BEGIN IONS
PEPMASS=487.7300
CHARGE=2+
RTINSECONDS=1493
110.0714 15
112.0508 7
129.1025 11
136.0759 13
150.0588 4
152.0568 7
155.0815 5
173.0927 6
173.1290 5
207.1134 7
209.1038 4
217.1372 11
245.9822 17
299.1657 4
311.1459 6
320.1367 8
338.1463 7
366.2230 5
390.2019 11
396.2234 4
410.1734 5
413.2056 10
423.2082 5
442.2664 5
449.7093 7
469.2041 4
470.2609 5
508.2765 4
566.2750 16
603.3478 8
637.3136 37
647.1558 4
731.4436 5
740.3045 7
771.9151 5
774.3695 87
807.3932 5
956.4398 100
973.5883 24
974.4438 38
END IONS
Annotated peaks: imm. H at 110.0714, imm. Y at 136.0759, y1 at 150.0588, a2 at 173.0927, int. AH at 209.1038, b3-H2O at 320.1367, b3 at 338.1463, y3 at 410.1734, b7 2+ at 413.2056, y7 2+ at 423.2082, y4 at 566.2750, y5 at 637.3136, y6 at 774.3695, b7-H2O at 807.3932
Sequence: EAHARPYM (very strong, 99%)
PTMs: none
Monoisotopic mass: 973.4440 Da
Matched intensity: 41%
Bond coverage: 6 of 7
Measured neutral mass: 973.445 Da
Order not fixed by the main ion series: P6-Y7

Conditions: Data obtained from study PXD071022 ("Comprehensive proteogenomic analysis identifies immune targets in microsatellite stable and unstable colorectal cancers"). Species sampled: Homo sapiens. The sample: material: primary tumor tissue (colon); clinical group: colorectal signet ring cell carcinoma; extract: HLA class I peptides (W6/32 immunoprecipitation). Data were acquired on peptides that had not been treated with a protease. Instrument = Orbitrap Ascend.